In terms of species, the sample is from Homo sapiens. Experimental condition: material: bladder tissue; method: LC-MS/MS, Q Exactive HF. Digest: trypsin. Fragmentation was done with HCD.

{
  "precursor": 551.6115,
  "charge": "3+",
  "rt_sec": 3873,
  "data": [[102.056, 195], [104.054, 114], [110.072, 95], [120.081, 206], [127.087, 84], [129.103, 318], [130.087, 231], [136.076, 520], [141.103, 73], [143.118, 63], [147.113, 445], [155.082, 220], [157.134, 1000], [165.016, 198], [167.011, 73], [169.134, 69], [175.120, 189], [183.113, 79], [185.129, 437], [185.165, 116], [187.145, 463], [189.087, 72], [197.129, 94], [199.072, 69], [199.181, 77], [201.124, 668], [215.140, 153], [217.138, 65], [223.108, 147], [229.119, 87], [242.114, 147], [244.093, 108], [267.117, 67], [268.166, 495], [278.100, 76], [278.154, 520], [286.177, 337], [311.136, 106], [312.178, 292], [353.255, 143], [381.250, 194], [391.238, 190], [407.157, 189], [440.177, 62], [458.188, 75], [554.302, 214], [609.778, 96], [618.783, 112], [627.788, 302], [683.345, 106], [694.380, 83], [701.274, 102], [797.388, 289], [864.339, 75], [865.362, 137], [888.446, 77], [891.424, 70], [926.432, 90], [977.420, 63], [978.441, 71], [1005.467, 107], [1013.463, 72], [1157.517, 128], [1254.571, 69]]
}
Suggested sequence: ALTLPGSSENEYIMK
Probability correct: 99%
Alternatives: n/a
Calculated mass: 1651.8127 Da | Error: -0.0 ppm | Source protein: Exportin-2 (CSE1L, P55060) | Location: 560-574 | Protein's organism: Homo sapiens | Measured neutral mass: 1651.813 Da
Peak labels: a2 = 157.134, imm(Y) = 136.076, y2 = 278.154, b3-H2O = 268.166, int(LT-CO) = 187.145, y1 = 147.113, b2 = 185.129, b3 = 286.177, y1-H2O = 129.103, y11 2+ = 627.788, y6 = 797.388, y1-NH3 = 130.087, int(PG) = 155.082, y4 = 554.302, imm(E) = 102.056, b4-H2O = 381.250, y3 = 391.238, int(NEY) = 407.157, int(LT) = 215.140, int(PGS) = 242.114, y10 = 1157.517, imm(M) = 104.054, y11-H2O 2+ = 618.783, int(EN) = 244.093, y5 = 683.345, int(LT-H2O) = 197.129, y7 = 926.432, int(PG-CO) = 127.087, int(PGSSE) = 458.188, y8 = 1013.463, y11 = 1254.571